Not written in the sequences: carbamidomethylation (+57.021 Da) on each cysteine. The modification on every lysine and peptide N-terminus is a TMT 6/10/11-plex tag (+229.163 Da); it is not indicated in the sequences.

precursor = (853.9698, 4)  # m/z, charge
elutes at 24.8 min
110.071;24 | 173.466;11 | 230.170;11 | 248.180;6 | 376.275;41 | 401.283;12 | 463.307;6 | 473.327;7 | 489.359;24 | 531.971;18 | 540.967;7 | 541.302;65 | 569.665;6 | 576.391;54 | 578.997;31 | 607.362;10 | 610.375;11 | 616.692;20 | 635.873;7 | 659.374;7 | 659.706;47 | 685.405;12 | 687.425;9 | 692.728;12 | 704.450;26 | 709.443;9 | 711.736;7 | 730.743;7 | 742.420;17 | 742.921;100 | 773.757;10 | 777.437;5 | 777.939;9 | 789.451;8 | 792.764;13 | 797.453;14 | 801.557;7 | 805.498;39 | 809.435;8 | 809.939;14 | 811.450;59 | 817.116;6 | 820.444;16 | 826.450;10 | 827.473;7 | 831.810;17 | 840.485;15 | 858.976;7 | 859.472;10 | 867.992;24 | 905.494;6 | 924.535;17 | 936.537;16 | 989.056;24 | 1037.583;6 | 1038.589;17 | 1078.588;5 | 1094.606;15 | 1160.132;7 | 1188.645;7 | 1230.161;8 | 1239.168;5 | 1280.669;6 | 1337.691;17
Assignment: KLTPGEEGVDHIIEVGGEGTMTQSLK, 99%
PTMs: only the fixed ones; Formula: C140[13C]12H253N34[15N]3O48S; Precursor error: -0.8 ppm; Organism: Chaetomium thermophilum; Order not shown by the fragments: K1-T3, P4-E7
Fragment matches: 376.28 [y1], 489.36 [y2], 576.39 [y3], 704.45 [y4], 805.50 [y5], 936.54 [y6], 1037.58 [y7], 1094.61 [y8], 1280.67 [y10], 1337.69 [y11], 801.56 [b3], 401.28 [b3(2+)], 607.36 [b7(2+)], 635.87 [b8(2+)], 685.41 [b9(2+)], 742.92 [b10(2+)], 811.45 [b11(2+)], 541.30 [b11(3+)], 867.99 [b12(2+)], 579.00 [b12(3+)], 924.54 [b13(2+)], 616.69 [b13(3+)], 989.06 [b14(2+)], 659.71 [b14(3+)], 1038.59 [b15(2+)], 692.73 [b15(3+)], 711.74 [b16(3+)], 730.74 [b17(3+)], 1160.13 [b18(2+)], 773.76 [b18(3+)], 1188.65 [b19(2+)], 792.76 [b19(3+)], 1239.17 [b20(2+)], 826.45 [b20(3+)], 687.43 [y4-NH3], 859.47 [b12-NH3(2+)], 1230.16 [b20-H2O(2+)], 110.07 [immonium H], 230.17 [intact tag]

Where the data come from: Sample from Thermochaetoides thermophila. The sample: strain: CGMCC 3.17990; material: mycelium; medium: CCM medium; time: 3 days growth; temperature: 30, 50 and 55 °C mixed in one TMT set; fraction: 16. Digestion was done with trypsin. Fragmentation: HCD; instrument: Q Exactive Plus.